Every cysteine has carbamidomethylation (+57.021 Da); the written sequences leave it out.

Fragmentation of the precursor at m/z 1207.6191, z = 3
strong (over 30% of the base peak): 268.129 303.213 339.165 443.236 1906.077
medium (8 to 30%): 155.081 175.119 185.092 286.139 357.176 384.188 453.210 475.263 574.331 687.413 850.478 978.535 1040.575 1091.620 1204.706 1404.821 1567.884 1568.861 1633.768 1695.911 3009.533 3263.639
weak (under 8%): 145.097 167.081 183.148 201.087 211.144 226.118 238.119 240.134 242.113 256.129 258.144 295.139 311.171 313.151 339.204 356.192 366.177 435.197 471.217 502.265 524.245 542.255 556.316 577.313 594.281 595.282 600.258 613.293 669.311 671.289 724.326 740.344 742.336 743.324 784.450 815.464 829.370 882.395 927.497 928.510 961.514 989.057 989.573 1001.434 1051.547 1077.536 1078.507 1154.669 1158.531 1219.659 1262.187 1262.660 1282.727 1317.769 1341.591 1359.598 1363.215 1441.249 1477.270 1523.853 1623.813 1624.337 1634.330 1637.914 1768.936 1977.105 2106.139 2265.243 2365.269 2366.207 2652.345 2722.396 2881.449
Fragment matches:
y1 +R: 175.12
y2 +K: 303.21
y4 +GD: 475.26
y5 +V: 574.33
y6 +L: 687.41
y7 +Y: 850.48
y8 +Q: 978.54
y9 +L: 1091.62
y10 +L: 1204.71
y11 +L: 1317.77
y12 +S: 1404.82
y13 +Y: 1567.88
y13++: 784.45
y16 +PLQ: 1906.08
y17 +A: 1977.11
y17++: 989.06
y18 +E: 2106.14
y21 +TSA: 2365.27
y23++ +SA: 1262.19
y24 +E: 2652.35
y27 +SAA: 2881.45
y27++: 1441.25
y29 +GA: 3009.53
b2 +(+42.01)-AA: 185.09
b3 +T: 286.14
b4 +A: 357.18
b8: 669.31
b9 +A: 740.34
y5-H2O: 556.32
y8-NH3: 961.51
y32-H2O++: 1623.81
y32-NH3++: 1624.34
b2-H2O: 167.08
b3-H2O: 268.13
b4-H2O: 339.17
b7-H2O: 594.28
a3: 258.14
internal PL-CO: 183.15
internal AE: 201.09
internal PL: 211.14
internal APS-H2O: 238.12
internal APS: 256.13
internal PSAG: 313.15
internal PLQ: 339.20
internal PSAGA: 384.19
internal PSAGAS: 471.22
internal PLQY: 502.27
Assignment: (+42.01)-AATAPSAGASAAESATSAEAPLQYSLLLQYLVGDKR
Estimated probability: 99%
Modified residues: acetylation on the N-terminus; Formula: C158H254N42O55; Theoretical neutral mass: 3619.8370 Da; Precursor mass error: -0.4 ppm; Explained intensity: 68%; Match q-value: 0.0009; Species: Cricetulus griseus; Neutral mass: 3619.835 Da

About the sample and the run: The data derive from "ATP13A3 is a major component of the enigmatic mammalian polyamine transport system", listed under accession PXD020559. The biological material was derived from Cricetulus griseus. Experimental condition: strain: CHO cells; material: cells; extract: membrane fraction. The proteins were cleaved with trypsin. What were the spectra measured on? Q Exactive HF. The software merged each recognised isotope cluster into one peak at charge 1.